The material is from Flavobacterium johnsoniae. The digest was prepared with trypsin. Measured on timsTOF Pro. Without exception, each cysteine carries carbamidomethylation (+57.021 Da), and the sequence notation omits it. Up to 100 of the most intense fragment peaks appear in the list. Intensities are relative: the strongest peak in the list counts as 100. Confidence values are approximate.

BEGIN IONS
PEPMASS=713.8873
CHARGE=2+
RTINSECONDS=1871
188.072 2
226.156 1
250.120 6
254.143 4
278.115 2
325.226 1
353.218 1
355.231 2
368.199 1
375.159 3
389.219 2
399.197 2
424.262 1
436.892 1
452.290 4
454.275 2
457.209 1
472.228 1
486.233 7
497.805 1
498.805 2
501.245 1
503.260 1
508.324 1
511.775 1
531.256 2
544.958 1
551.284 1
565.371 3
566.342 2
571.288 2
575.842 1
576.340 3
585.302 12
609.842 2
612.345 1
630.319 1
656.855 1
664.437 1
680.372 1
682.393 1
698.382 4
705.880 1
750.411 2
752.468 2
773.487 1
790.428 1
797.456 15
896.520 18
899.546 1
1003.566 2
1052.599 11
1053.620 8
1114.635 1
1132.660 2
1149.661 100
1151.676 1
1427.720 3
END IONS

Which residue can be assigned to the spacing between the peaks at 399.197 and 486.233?
For a gap of 87.036, the match is serine (S), with residue mass 87.032.

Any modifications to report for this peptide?
No, none to report.

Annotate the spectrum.
1149.661 -> y11, 896.520 -> y8, 797.456 -> y7, 585.302 -> y5, 1052.599 -> y10, 486.233 -> y4, 250.120 -> a2, 698.382 -> y6, 375.159 -> b3, 565.371 -> int PGVVVI, 355.231 -> int GVVV, 531.256 -> b5, 399.197 -> y3, 278.115 -> b2, 656.855 -> y12 2+, 353.218 -> int PGVV, 680.372 -> y6-H2O, 503.260 -> a5, 630.319 -> b6

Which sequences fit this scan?
* NYPGVVVIVSHDK (very strong, 99%)

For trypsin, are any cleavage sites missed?
Zero missed sites.

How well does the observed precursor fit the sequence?
The calculated value is m/z 713.8881, and the resulting error is -1.1 ppm.

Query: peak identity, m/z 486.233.
The m/z 486.233 peak is y4, meaning the last 4 residues (SHDK), charge 1+.